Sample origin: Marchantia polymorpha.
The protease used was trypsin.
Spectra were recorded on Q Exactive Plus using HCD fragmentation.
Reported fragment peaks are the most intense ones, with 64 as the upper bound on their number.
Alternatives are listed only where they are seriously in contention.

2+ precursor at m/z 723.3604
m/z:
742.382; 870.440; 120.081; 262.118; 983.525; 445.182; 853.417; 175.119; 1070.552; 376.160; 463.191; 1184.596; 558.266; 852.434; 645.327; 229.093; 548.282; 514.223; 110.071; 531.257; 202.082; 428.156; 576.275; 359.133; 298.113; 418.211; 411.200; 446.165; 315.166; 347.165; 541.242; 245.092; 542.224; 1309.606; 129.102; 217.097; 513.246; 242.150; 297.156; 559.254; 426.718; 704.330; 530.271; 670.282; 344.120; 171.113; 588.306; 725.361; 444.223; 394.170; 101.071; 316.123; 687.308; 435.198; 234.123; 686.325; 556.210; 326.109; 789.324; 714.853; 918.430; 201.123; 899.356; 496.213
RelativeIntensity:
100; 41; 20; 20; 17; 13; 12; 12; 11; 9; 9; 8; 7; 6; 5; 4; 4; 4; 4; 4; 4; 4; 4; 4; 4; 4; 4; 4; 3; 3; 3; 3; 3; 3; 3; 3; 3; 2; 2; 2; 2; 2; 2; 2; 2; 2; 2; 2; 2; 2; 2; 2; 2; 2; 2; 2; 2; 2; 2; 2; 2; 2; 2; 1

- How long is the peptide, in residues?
  A total of 14 residues.

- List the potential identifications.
  FNNSIQPGGLAGDR (prob. 99%)

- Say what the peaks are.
  175.12 y_1 | 347.17 y_3 | 588.31 y_6 | 645.33 y_7 | 742.38 y_8 | 870.44 y_9 | 983.53 y_10 | 1070.55 y_11 | 1184.60 y_12 | 262.12 b_2 | 376.16 b_3 | 463.19 b_4 | 576.28 b_5 | 704.33 b_6 | 725.36 y_8-NH3 | 852.43 y_9-H2O | 853.42 y_9-NH3 | 426.72 y_9-H2O^2 | 245.09 b_2-NH3 | 359.13 b_3-NH3 | 445.18 b_4-H2O | 446.17 b_4-NH3 | 558.27 b_5-H2O | 559.25 b_5-NH3 | 686.33 b_6-H2O | 687.31 b_6-NH3 | 234.12 a_2 | 435.20 a_4 | 548.28 a_5 | 714.85 parent-NH3^2 | 171.11 internal GL | 201.12 internal SI | 202.08 internal NS | 229.09 internal NN | 242.15 internal IQ | 297.16 internal NSI-H2O | 298.11 internal NNS-H2O | 315.17 internal NSI | 316.12 internal NNS | 101.07 immonium Q | 120.08 immonium F

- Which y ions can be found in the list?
  y1, y3, y6, y7, y8, y9, y10, y11 and y12.

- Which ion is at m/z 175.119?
  m/z 175.119 corresponds to y_1, i.e. the last residue (R), charge 1+.

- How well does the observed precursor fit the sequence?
  The calculated m/z is 723.3602, so the error is +0.2 ppm.

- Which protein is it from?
  Protein ROOT HAIR DEFECTIVE 3 homolog (Mp_1g14480, A0AAF6AQ49), residues 262 to 275 (not unique: other genes encoding it, 2).